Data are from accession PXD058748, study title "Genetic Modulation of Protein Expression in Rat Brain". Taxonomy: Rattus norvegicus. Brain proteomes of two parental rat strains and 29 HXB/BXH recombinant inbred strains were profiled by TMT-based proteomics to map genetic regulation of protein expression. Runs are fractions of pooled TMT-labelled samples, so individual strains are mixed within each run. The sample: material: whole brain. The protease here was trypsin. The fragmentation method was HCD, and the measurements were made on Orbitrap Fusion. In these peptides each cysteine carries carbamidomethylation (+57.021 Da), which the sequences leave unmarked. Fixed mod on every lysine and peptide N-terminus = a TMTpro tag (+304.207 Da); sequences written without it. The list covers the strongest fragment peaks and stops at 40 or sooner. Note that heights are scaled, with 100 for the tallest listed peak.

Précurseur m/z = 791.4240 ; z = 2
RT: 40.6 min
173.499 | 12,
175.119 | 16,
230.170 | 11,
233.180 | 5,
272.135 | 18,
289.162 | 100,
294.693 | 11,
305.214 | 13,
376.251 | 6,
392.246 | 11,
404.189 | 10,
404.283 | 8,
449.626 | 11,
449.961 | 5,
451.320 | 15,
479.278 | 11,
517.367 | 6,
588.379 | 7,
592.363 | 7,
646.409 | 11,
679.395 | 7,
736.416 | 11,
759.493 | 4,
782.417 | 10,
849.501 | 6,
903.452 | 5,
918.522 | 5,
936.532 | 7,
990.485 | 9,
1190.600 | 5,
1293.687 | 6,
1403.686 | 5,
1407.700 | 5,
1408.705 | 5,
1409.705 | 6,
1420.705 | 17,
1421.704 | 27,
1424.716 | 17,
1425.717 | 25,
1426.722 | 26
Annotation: 175.119 y1+ | 289.162 y2+ | 404.189 y3+ | 903.452 y8+ | 990.485 y9+ | 1190.600 y11+ | 392.246 b1+ | 479.278 b2+ | 592.363 b3+ | 679.395 b4+ | 736.416 b5+ | 849.501 b6+ | 936.532 b7+ | 1293.687 b10+ | 272.135 y2-NH3+ | 918.522 b7-H2O+ | 782.417 p-H2O++ | 305.214 intact tag
Matches:
  SSISGISLEDNR: 0.99
PTMs: only the fixed ones | Calculated mass: 1580.8331 Da | Mass error: +0.2 ppm | Bond coverage: 10 of 11 | Measured neutral mass: 1580.833 Da | Stretches of unproven order: L8-E9